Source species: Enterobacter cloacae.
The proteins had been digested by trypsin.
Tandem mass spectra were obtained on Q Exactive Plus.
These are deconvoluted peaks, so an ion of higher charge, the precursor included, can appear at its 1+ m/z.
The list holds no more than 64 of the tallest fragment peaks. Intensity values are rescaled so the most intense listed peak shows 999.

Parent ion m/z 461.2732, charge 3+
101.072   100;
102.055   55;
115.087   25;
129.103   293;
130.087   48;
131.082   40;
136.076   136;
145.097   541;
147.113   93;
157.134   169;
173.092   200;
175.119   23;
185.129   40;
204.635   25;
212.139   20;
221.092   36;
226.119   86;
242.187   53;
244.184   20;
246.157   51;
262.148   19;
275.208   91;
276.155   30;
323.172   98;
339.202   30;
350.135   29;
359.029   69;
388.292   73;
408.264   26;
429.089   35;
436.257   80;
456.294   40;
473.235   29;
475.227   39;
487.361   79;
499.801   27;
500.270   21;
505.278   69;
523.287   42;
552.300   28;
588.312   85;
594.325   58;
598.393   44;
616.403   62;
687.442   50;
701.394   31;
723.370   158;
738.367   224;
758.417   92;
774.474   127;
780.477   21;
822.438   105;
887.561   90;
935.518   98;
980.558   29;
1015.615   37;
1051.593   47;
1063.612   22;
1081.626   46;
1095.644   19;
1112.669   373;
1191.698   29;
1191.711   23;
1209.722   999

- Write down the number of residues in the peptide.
  13 residues.

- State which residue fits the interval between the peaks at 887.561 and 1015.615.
  A residue mass of 128.059, that of glutamine (Q), matches the observed gap of 128.054.

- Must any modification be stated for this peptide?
  Negative.

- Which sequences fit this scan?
  TAPPQISAEVLKK
Match probability: 0.99
Other possibilities: n/a

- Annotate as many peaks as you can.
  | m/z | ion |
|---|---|
| 101.072 | imm(Q) |
| 102.055 | imm(E) |
| 129.103 | y1-18 |
| 130.087 | y1-17 |
| 145.097 | a2 |
| 147.113 | y1 |
| 173.092 | b2 |
| 226.119 | int. PQ |
| 242.187 | int. LK |
| 244.184 | y4^2+ |
| 275.208 | y2 |
| 323.172 | int. PPQ |
| 339.202 | int. PQI |
| 388.292 | y3 |
| 436.257 | int. PPQI |
| 487.361 | y4 |
| 499.801 | y9-17^2+ |
| 523.287 | int. PPQIS |
| 594.325 | int. PPQISA |
| 598.393 | y5-18 |
| 616.403 | y5 |
| 687.442 | y6 |
| 774.474 | y7 |
| 887.561 | y8 |
| 1015.615 | y9 |
| 1095.644 | y10-17 |
| 1112.669 | y10 |
| 1191.711 | y11-18 |
| 1209.722 | y11 |

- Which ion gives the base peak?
  The peak at m/z 1209.722 is assigned to y11, which represents the last 11 residues (PPQISAEVLKK), charge 1+.

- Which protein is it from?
  Chaperone protein DnaK (dnaK, A0A156Q0I9), residues 110 to 122; number of other genes with the same peptide: 1.

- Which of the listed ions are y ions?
  y1, y2, y3, y4, y5, y6, y7, y8, y9, y10 and y11.

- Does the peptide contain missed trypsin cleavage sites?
  The peptide has 1, after K12.